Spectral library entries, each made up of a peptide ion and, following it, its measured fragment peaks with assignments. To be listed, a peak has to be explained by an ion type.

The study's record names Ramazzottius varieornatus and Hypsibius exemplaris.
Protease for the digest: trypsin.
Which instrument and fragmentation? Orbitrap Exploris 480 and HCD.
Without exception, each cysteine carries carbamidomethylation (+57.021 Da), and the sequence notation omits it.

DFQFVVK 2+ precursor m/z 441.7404
[101.071, 155] immonium Q;
[120.081, 319] immonium F;
[129.103, 85] y1-H2O;
[130.086, 116] y1-NH3;
[147.113, 267] y1;
[199.144, 22] int VV;
[219.149, 30] int FV-CO;
[228.170, 35] y2-H2O;
[235.108, 1000] a2;
[245.093, 41] b2-H2O;
[246.181, 206] y2;
[247.143, 69] int FV;
[248.139, 44] int FQ-CO;
[263.103, 107] b2;
[276.134, 130] int FQ;
[345.250, 69] y3;
[375.203, 130] int QFV;
[375.713, 33] y6-NH3++;
[391.162, 70] b3;
[474.272, 46] int QFVV;
[492.318, 180] y4;
[538.230, 32] b4;
[603.352, 252] y5-NH3;
[620.378, 269] y5
Confidence in the match: 99%

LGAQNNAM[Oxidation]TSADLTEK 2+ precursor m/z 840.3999
[171.113, 430] b2;
[200.102, 271] int AQ;
[242.148, 204] b3;
[257.124, 188] int GAQ;
[258.146, 203] y2-H2O;
[276.155, 469] y2;
[370.208, 267] b4;
[377.203, 775] y3;
[428.189, 123] int AQNN;
[467.226, 172] b5-NH3;
[484.255, 131] b5;
[490.288, 540] y4;
[581.269, 278] b6-NH3;
[605.314, 520] y5;
[652.307, 366] b7-NH3;
[676.353, 226] y6;
[710.822, 164] y13-H2O++;
[719.820, 122] y13++;
[763.381, 640] y7;
[831.894, 393] precursor-NH3++;
[846.422, 144] y8-H2O;
[864.434, 955] y8;
[1011.466, 986] y9;
[1018.508, 451] y10-CH4SO;
[1082.501, 1000] y10;
[1132.552, 350] y11-CH4SO;
[1190.494, 156] b12;
[1196.544, 604] y11;
[1246.588, 382] y12-CH4SO;
[1293.562, 153] y12-NH3;
[1310.594, 798] y12
Confidence in the match: 99%

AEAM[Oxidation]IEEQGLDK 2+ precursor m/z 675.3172
[147.113, 184] y1;
[173.092, 408] a2;
[201.088, 656] b2;
[219.081, 331] int AM[Oxidation];
[262.141, 208] y2;
[272.124, 488] b3;
[419.161, 342] b4;
[432.248, 266] y4;
[543.276, 204] y5-NH3;
[643.321, 199] precursor-CH4SO++;
[689.347, 333] y6;
[818.392, 964] y7;
[931.475, 1000] y8;
[1014.511, 244] y9-CH4SO;
[1085.544, 315] y10-CH4SO;
[1149.553, 310] y10
Confidence in the match: 99%